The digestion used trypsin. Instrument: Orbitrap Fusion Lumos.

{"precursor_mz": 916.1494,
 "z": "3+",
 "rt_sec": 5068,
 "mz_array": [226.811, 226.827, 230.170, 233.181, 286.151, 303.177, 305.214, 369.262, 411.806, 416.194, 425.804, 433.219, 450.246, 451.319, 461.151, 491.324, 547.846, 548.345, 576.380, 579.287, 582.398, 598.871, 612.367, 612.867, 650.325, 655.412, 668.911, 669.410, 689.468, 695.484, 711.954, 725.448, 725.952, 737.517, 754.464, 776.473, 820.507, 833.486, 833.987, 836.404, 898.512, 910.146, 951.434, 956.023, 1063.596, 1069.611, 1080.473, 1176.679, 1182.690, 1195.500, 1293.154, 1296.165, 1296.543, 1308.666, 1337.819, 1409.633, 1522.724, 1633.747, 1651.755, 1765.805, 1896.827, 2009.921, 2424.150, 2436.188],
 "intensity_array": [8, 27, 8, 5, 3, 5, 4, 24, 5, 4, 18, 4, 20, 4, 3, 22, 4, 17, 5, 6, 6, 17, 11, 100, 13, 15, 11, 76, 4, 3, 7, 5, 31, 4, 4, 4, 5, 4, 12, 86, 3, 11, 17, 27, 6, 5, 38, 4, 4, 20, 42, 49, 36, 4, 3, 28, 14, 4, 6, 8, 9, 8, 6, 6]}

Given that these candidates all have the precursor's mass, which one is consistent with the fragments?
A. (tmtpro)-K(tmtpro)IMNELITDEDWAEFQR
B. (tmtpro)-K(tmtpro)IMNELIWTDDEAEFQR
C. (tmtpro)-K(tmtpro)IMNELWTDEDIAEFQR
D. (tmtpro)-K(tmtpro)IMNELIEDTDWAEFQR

Answer A: (tmtpro)-K(tmtpro)IMNELITDEDWAEFQR.

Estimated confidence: 99%
Ions assigned: 286.151: y2-NH3+ | 303.177: y2+ | 305.214: tag ion | 369.262: b1++ | 425.804: b2++ | 433.219: y3-NH3+ | 450.246: y3+ | 461.151: TDED internal | 491.324: b3++ | 548.345: b4++ | 579.287: y4+ | 612.867: b5++ | 650.325: y5+ | 669.410: b6++ | 725.952: b7++ | 737.517: b1+ | 776.473: b8++ | 833.987: b9++ | 836.404: y6+ | 898.512: b10++ | 910.146: parent-H2O+++ | 951.434: y7+ | 956.023: b11++ | 1080.473: y8+ | 1195.500: y9+ | 1296.543: y10+ | 1337.819: b6+ | 1409.633: y11+ | 1522.724: y12+ | 1633.747: y13-H2O+ | 1651.755: y13+ | 1765.805: y14+ | 1896.827: y15+ | 2009.921: y16+